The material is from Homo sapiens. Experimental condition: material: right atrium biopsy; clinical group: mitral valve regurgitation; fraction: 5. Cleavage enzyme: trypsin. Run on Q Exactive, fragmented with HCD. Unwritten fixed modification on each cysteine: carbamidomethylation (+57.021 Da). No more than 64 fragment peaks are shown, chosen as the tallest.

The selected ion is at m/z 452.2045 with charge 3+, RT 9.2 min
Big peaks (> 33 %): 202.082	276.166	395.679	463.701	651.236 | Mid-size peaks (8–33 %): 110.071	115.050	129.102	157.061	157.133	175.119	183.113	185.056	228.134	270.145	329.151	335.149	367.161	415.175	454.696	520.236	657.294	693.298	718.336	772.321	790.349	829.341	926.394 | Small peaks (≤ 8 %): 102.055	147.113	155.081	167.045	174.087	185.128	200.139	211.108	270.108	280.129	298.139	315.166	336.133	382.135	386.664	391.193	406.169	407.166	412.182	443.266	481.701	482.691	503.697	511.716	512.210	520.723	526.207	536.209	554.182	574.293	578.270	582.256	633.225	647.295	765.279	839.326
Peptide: SNLNPGDHEDTR (very strong, 99%)
Precursor mass error: +0.6 ppm | Bonds covered: 10 of 11 | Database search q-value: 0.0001 | Species: Homo sapiens
Annotation:
mz,ion
102.06,immonium E
110.07,immonium H
155.08,int(PG)
174.09,a2
175.12,y1
185.06,b2-17
200.14,int(NL-28)
202.08,b2
228.13,int(NL)
270.11,int(PGD)
276.17,y2
298.14,b3-17
315.17,b3
329.15,y5(2+)
382.14,int(DHE)
386.66,y6(2+)
391.19,y3
406.17,y7-18(2+)
407.17,int(PGDH)
412.18,b4-17
415.18,y7(2+)
454.70,y8-18(2+)
463.70,y8(2+)
511.72,y9-18(2+)
512.21,y9-17(2+)
520.24,y4
520.72,y9(2+)
536.21,int(PGDHE)
651.24,int(PGDHED)
657.29,y5
772.32,y6
829.34,y7
926.39,y8